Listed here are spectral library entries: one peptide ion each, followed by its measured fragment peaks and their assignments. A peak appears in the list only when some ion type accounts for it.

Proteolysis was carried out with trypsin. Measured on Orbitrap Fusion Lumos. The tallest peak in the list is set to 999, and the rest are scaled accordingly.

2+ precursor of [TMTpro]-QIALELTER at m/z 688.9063
175.119=649 (y1),
287.135=80 (y2-NH3),
305.215=161 (cleaved tag),
314.170=66 (int(ALE)),
388.182=120 (y3-NH3),
405.209=194 (y3),
405.277=137 (a1),
433.273=999 (b1),
518.292=743 (y4),
518.363=99 (a2),
546.357=452 (b2),
617.394=657 (b3),
647.335=131 (y5),
679.902=139 (prec-H2O²⁺),
680.392=136 (prec-NH3²⁺),
702.482=92 (a4),
730.479=478 (b4),
760.420=190 (y6),
831.456=444 (y7),
859.520=957 (b5),
944.535=704 (y8),
972.606=247 (b6),
1073.650=128 (b7)
Match probability: 0.99

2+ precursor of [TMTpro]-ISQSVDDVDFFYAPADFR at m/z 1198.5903
175.118=76 (y1),
284.122=38 (int(PAD)),
305.158=30 (y2-NH3),
305.213=169 (cleaved tag),
322.186=999 (y2),
390.302=210 (a1),
418.297=453 (b1),
420.185=41 (y3-NH3),
437.213=29 (y3),
505.328=115 (b2),
588.276=109 (y5-NH3),
605.303=218 (y5),
633.388=147 (b3),
659.315=39 (y6-NH3),
676.340=132 (y6),
720.418=108 (b4),
791.490=36 (a5),
819.486=83 (b5),
839.402=79 (y7),
934.515=106 (b6),
986.469=70 (y8),
1049.541=136 (b7),
1133.535=284 (y9),
1134.539=297 (y9 13C),
1148.606=44 (b8),
1189.583=31 (prec-H2O²⁺),
1190.084=109 (prec-NH3²⁺),
1248.573=33 (y10),
1263.633=149 (b9),
1347.626=157 (y11),
1348.634=162 (y11 13C),
1410.703=64 (b10),
1462.662=94 (y12),
1676.762=32 (y14),
1978.888=52 (y17)
Match probability: 0.99

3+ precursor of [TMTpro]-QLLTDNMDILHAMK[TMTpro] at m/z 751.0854
110.071=422 (imm. H),
209.102=116 (int(HA)),
223.155=32 (int(LH-CO)),
230.077=31 (int(DN)),
246.090=29 (int(NM)),
251.150=95 (int(LH)),
305.213=84 (cleaved tag),
322.186=59 (int(LHA)),
331.124=83 (int(TDN)),
361.117=67 (int(DNM)),
395.731=419 (y4²⁺),
405.279=54 (a1),
433.272=381 (b1),
451.319=458 (y1),
452.274=57 (y5²⁺),
476.144=51 (int(DNMD)),
518.360=36 (a2),
546.356=429 (b2),
582.359=801 (y2),
631.445=47 (a3),
653.397=999 (y3),
659.440=600 (b3),
760.487=235 (b4),
790.455=581 (y4),
799.929=89 (b11²⁺),
800.431=96 (b11²⁺ 13C),
835.446=55 (b12²⁺),
875.514=321 (b5),
903.538=180 (y5),
909.991=26 (y13²⁺),
989.557=215 (b6),
1016.619=26 (y6),
1120.596=59 (b7),
1131.651=36 (y7),
1217.603=28 (b8-H2O),
1218.601=65 (b8-NH3),
1235.624=597 (b8),
1320.716=32 (a9),
1348.707=187 (b9),
1461.788=188 (b10)
Match probability: 0.99

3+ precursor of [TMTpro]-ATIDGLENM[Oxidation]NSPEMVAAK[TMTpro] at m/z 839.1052
305.213=144 (cleaved tag),
358.141=146 (int(PEM)),
376.250=179 (b1),
451.318=478 (y1),
477.298=157 (b2),
522.354=684 (y2),
590.382=214 (b3),
593.391=999 (y3),
692.461=374 (y4),
705.407=327 (b4),
762.427=328 (b5),
875.514=434 (b6),
1004.556=247 (b7),
1049.592=200 (y7),
1118.596=221 (b8)
Match probability: 0.90
Close rivals: [TMTpro]-ATIDGLENMNSPEM[Oxidation]VAAK[TMTpro], probability 0.05